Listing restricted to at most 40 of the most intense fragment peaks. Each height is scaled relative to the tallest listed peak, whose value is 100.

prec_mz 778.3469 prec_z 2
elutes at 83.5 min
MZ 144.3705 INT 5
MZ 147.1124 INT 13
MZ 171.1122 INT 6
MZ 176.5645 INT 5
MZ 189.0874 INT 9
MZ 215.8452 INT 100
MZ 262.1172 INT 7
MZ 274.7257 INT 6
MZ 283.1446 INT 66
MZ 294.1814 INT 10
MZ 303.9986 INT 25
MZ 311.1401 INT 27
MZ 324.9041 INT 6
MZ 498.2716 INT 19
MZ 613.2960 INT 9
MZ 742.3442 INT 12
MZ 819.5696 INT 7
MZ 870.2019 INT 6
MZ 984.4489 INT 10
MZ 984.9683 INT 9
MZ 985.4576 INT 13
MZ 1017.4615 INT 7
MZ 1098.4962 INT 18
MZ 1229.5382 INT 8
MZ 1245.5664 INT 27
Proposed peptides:
- FYFNNQEDGFFK (very strong)
PTMs: none
Monoisotopic mass: 1554.6779 Da
Mass error: +0.8 ppm
Protein: ER membrane protein complex subunit 3 (emc3, Q7SXW4)
Position in protein: 78-89
Interpreted peaks:
- y1+, 147.1124
- internal-FN, 262.1172
- a2+, 283.1446
- y2+, 294.1814
- b2+, 311.1401
- y4+, 498.2716
- y5+, 613.2960
- y6+, 742.3442
- y8+, 984.4489
- y9+, 1098.4962
- y10+, 1245.5664

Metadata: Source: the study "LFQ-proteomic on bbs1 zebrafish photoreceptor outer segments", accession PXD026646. Sample species: Danio rerio. Conditions of this sample: material: photoreceptor outer segments (retina); genotype: bbs1 knockout; time: adult, 5 months; extract: sucrose gradient enriched outer segments. Proteins were proteolysed with trypsin. Instrument: Q Exactive HF; fragmentation: HCD.